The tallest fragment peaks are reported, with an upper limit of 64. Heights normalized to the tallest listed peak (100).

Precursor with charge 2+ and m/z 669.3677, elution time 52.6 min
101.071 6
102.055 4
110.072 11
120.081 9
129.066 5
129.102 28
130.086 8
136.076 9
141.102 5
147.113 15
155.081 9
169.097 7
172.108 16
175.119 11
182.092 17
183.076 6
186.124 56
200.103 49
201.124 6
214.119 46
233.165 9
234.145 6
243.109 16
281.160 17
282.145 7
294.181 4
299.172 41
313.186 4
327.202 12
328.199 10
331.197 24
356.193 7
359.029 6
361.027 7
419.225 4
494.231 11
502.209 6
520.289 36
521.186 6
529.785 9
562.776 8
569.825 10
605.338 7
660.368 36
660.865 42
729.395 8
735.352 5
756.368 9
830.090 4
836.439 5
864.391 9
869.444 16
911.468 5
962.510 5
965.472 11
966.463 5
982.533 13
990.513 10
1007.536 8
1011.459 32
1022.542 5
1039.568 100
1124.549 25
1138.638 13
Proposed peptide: QAVPGRPGPFPSK, probability 99%
Mods: none; Chemical formula: C61H96N18O16; Explained intensity: 57%; Backbone bonds with an ion: 7 of 12; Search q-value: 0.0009; Protein: Protein PRRC2C (PRRC2C, Q9Y520); Observed mass: 1336.721 Da; Order not fixed by the main ion series: P4-R6, P7-F10
Fragment assignments: 147.113 -> y1, 234.145 -> y2, 331.197 -> y3, 729.395 -> y7, 1039.568 -> y10, 520.289 -> y10²⁺, 1138.638 -> y11, 569.825 -> y11²⁺, 605.338 -> y12²⁺, 200.103 -> b2, 299.172 -> b3, 1007.536 -> b10, 129.102 -> y1-H2O, 130.086 -> y1-NH3, 313.186 -> y3-H2O, 356.193 -> y7-H2O²⁺, 1022.542 -> y10-NH3, 182.092 -> b2-H2O, 183.076 -> b2-NH3, 281.160 -> b3-H2O, 282.145 -> b3-NH3, 990.513 -> b10-NH3, 101.071 -> a1, 172.108 -> a2, 660.368 -> precursor-H2O²⁺, 155.081 -> internal PG, 120.081 -> Imm-F, 660.865 -> precursor-H2O²⁺ iso1
Further peaks fit a co-eluting peptide: NVIFEDEEKSK (2+, m/z 669.33): 214.119 -> b2, 327.202 -> b3, 735.352 -> y6, 864.391 -> y7, 1011.459 -> y8, 1124.549 -> y9

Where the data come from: The study's record names Homo sapiens and Mus musculus. Protease: trypsin. Tandem mass spectra were obtained on Q Exactive.